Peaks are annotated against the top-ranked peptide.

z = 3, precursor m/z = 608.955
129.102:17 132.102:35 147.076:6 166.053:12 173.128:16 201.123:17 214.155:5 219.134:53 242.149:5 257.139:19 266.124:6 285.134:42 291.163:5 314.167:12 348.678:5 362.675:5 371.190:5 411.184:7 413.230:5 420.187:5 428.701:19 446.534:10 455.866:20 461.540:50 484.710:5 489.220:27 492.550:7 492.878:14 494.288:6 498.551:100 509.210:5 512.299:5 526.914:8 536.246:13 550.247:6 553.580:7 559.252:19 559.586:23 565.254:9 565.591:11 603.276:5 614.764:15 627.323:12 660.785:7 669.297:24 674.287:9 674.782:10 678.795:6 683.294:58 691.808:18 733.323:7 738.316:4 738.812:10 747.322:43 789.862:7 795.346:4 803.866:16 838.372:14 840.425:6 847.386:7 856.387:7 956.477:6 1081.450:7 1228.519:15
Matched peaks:
132.102 → y1 +L
219.134 → y2 +S
840.425 → y7
285.134 → b2 +HF
413.230 → b3 +K
512.299 → b4 +V
627.323 → b5 +D
314.167 → b5²⁺
371.190 → b6²⁺ +N
856.387 → b7 +D
428.701 → b7²⁺
550.247 → b9²⁺ +EN
1228.519 → b10 +E
614.764 → b10²⁺
683.294 → b11²⁺ +H
747.322 → b12²⁺ +Q
803.866 → b13²⁺ +L
847.386 → b14²⁺ +S
201.123 → y2-H2O
494.288 → b4-H2O
362.675 → b6-NH3²⁺
420.187 → b7-NH3²⁺
484.710 → b8-NH3²⁺
674.287 → b11-H2O²⁺
674.782 → b11-NH3²⁺
738.316 → b12-H2O²⁺
738.812 → b12-NH3²⁺
795.346 → b13-NH3²⁺
257.139 → a2
603.276 → parent-NH3³⁺
214.155 → QL-CO internal
242.149 → QL internal
266.124 → HQ internal
509.210 → NEHQ internal
Peptide call: HFKVDNDENEHQLSL
Est. probability: 99%
Modifications: none | Share of listed intensity explained: 50% | Cleavages seen: 13 of 14 | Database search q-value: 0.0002 | Source protein: Nucleophosmin (NPM1, P06748) | Position in protein: 30-44 | Taxon: Homo sapiens

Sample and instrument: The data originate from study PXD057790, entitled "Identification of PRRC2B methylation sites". Sample organism: Homo sapiens. Anti-HA immunoprecipitation from HEK 293T cells; S-trap digestion with chymotrypsin, reduction and alkylation, Oasis HLB cleanup; nanoAcquity nanoLC on Q Exactive Plus, DDA Top10; Proteome Discoverer search for arginine methylation. Sample details: strain: HEK 293T; extract: chymotrypsin digest. Digestion: chymotrypsin. These are HCD spectra.